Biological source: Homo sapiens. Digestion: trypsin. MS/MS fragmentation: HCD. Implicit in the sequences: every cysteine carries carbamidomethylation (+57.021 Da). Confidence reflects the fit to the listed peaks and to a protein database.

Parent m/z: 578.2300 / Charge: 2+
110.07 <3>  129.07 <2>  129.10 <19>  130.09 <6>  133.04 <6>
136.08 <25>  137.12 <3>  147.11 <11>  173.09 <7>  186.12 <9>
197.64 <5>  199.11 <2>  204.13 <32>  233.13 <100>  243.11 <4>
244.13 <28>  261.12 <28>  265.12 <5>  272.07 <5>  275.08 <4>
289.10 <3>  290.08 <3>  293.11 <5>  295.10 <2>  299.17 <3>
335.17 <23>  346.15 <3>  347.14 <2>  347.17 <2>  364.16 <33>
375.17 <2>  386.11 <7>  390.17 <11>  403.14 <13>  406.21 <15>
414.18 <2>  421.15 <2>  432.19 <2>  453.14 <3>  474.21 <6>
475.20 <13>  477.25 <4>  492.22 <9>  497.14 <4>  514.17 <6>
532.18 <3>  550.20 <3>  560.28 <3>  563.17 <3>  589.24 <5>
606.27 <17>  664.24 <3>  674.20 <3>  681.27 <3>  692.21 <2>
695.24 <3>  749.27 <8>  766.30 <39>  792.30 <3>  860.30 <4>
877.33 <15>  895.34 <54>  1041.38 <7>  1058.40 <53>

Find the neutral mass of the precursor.
The m/z less the proton mass (1.00728), all multiplied by 2, is 1154.445 Da.

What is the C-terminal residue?
Lysine (K).

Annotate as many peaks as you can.
147.11 y1 | 204.13 y2 | 364.16 y3 | 492.22 y4 | 606.27 y5 | 766.30 y6 | 895.34 y7 | 1058.40 y8 | 261.12 b2 | 390.17 b3 | 550.20 b4 | 664.24 b5 | 792.30 b6 | 129.10 y1-H2O | 130.09 y1-NH3 | 186.12 y2-H2O | 346.15 y3-H2O | 347.14 y3-NH3 | 474.21 y4-H2O | 475.20 y4-NH3 | 589.24 y5-NH3 | 749.27 y6-NH3 | 877.33 y7-H2O | 1041.38 y8-NH3 | 532.18 b4-H2O | 233.13 a2 | 243.11 int. NQ | 265.12 int. YE-CO | 272.07 int. EC-H2O | 275.08 int. CN | 289.10 int. QC | 290.08 int. EC | 293.11 int. YE | 403.14 int. CNQ | 453.14 int. YEC | 563.17 int. CNQC | 133.04 C(cam) immonium | 136.08 Y immonium

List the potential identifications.
PYECNQCGK
Confidence in the match: high
Could also be: none

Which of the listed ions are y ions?
y1, y2, y3, y4, y5, y6, y7 and y8.

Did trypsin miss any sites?
None were missed.

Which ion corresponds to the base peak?
m/z 233.13 represents a2, namely the first 2 residues (PY), charge 1+, minus CO.